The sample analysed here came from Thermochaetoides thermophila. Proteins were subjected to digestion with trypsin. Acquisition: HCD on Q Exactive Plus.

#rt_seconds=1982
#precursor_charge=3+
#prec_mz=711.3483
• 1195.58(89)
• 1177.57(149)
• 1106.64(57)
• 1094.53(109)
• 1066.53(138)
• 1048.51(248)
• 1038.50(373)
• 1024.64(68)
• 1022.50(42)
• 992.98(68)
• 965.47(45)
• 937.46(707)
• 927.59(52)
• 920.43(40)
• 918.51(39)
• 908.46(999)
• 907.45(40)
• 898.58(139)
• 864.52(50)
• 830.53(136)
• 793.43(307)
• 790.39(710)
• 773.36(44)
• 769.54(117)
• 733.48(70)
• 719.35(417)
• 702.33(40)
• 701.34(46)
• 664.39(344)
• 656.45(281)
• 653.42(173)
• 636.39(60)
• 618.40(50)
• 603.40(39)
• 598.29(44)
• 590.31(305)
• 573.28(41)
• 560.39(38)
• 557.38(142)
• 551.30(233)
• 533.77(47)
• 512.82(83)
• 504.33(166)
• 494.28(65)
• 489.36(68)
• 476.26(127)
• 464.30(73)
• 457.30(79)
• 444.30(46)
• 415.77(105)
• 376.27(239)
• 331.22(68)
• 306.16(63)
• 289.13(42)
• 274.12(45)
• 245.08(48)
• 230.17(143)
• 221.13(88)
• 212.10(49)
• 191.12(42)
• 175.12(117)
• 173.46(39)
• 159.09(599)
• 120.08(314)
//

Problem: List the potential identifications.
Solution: (tmt)-TYGLEDWTFAENGLMR - very high, 99%

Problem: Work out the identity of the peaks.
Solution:
| m/z | ion |
|---|---|
| 908.46 | b6 |
| 790.39 | y7 |
| 937.46 | y8 |
| 159.09 | W immonium |
| 719.35 | y6 |
| 1038.50 | y9 |
| 664.39 | b4 |
| 120.08 | F immonium |
| 793.43 | b5 |
| 590.31 | y5 |
| 551.30 | b3 |
| 1177.57 | b8-H2O |
| 230.17 | tag ion |
| 476.26 | y4 |
| 175.12 | y1 |
| 1094.53 | b7 |
| 1195.58 | b8 |
| 331.22 | b1 |
| 494.28 | b2 |
| 306.16 | y2 |
| 636.39 | a4 |
| 245.08 | int. ED |
| 701.34 | y6-H2O |
| 773.36 | y7-NH3 |
| 289.13 | y2-NH3 |
| 573.28 | y5-NH3 |
| 702.33 | y6-NH3 |
| 920.43 | y8-NH3 |